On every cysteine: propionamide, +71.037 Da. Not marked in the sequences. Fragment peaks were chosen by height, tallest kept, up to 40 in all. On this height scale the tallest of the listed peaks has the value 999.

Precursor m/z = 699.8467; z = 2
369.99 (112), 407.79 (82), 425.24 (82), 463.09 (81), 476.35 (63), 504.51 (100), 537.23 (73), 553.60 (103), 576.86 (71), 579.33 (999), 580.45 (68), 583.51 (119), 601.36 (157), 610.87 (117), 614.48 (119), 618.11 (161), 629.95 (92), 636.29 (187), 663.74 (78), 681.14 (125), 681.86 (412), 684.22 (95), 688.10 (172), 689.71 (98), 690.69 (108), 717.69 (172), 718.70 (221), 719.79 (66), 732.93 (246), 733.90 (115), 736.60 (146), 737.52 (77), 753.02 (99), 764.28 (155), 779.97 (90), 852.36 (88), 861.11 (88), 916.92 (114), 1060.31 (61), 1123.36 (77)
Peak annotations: y4 = 476.35 | y12 = 1060.31 | y13^2 +P = 579.33 | b11 = 852.36 | b14 +AAE = 1123.36 | b6-18 = 463.09 | parent-18^2 = 690.69
Peptide call: VAAPAAGGAADAAEEK (99%)
Calculated monoisotopic mass: 1397.6787 Da; Cleavages seen: 5 of 15; Organism: Desulfovibrio falkowii; Neutral mass: 1397.679 Da; Order not fixed by the main ion series: V1-A3, A5-D11, A13-E14, E15-K16

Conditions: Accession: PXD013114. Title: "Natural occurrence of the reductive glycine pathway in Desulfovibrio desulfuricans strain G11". organism=Desulfovibrio falkowii. Tests whether Desulfovibrio desulfuricans strain G11 fixes CO2 through the reductive glycine pathway. Label-free proteomes of cells grown autotrophically (H2/CO2/sulphate) were compared with cells grown heterotrophically with added acetate (acetate/H2/CO2/sulphate), in biological replicates; only two heterotrophic runs are in this set. Experimental condition: strain: G11 (DSM 7057); material: cells; medium: heterotrophic (acetate/H2/CO2/sulphate); time: late exponential phase. The proteins had been digested by trypsin. Instrument: LTQ Orbitrap, CID. Expect fragment mass errors of up to 0.5 m/z.